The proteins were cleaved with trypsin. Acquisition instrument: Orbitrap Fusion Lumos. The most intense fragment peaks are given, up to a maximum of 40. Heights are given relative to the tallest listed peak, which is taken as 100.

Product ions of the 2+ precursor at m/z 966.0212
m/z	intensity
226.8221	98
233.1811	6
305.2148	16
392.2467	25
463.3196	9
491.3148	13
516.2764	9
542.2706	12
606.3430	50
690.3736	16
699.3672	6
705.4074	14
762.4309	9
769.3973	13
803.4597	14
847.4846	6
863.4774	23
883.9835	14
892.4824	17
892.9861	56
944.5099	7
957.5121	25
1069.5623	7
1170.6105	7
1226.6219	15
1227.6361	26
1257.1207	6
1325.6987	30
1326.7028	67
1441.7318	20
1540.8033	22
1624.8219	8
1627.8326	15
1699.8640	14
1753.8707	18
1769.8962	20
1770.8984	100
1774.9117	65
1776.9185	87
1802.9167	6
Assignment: (tmtpro)-SVDVGTWIAGVGYRF - 99%
PTMs: a TMTpro tag on the N-terminus; Elemental formula: C84[13C]7H136N20[15N]2O24; Theoretical neutral mass: 1930.0273 Da; Matched intensity: 26%; Bonds covered: 8 of 14; Measured neutral mass: 1930.028 Da
Fragment assignments:
305.2148  tag ion
392.2467  b1
463.3196  a2
491.3148  b2
542.2706  y4
606.3430  b3
705.4074  b4
762.4309  b5
769.3973  y7
863.4774  b6
957.5121  precursor-NH3^2
1226.6219  y11
1325.6987  y12